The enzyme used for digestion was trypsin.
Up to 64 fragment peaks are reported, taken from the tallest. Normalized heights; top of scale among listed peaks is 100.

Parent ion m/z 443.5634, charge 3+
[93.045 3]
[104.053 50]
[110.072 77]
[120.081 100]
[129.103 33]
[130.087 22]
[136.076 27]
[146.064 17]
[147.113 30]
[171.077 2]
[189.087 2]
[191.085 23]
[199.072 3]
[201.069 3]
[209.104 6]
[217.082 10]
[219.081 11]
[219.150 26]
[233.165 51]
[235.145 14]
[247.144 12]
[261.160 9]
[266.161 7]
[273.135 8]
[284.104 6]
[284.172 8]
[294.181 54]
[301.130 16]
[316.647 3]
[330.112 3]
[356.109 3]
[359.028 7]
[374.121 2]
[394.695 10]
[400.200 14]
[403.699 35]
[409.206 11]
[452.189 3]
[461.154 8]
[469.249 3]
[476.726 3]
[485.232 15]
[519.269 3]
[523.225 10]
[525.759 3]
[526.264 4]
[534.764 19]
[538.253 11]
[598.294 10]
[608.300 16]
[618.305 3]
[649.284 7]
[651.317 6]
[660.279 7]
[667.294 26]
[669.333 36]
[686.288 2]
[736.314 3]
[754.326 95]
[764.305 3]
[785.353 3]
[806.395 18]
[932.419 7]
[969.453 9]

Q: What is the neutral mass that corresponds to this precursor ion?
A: Subtract 1.00728 from the m/z and multiply the result by 3: 1327.668 Da.

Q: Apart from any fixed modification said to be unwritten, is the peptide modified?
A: No, none to report.

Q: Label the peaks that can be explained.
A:
m/z 147.113: y1 +K
m/z 284.172: y2 +H
m/z 469.249: y4 +NA
m/z 598.294: y5 +E
m/z 669.333: y6 +A
m/z 806.395: y7 +H
m/z 403.699: y7²⁺
m/z 969.453: y8 +Y
m/z 485.232: y8²⁺
m/z 534.764: y9²⁺ +V
m/z 608.300: y10²⁺ +F
m/z 261.160: b2 +LF
m/z 129.103: y1-H2O
m/z 130.087: y1-NH3
m/z 266.161: y2-H2O
m/z 651.317: y6-H2O
m/z 394.695: y7-H2O²⁺
m/z 525.759: y9-H2O²⁺
m/z 233.165: a2
m/z 209.104: int HA
m/z 219.150: int FV-CO
m/z 247.144: int FV
m/z 273.135: int YH-CO
m/z 301.130: int YH
m/z 400.200: int VYH
m/z 452.189: int HAEN
m/z 110.072: imm H
m/z 120.081: imm F
m/z 136.076: imm Y

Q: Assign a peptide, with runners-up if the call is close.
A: LFVYHAENAHK
Conf.: 0.99

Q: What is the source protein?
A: Protoporphyrinogen IX oxidase (HP_1484, O26018, Helicobacter pylori), residues 32 to 42.

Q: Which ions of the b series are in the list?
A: b2.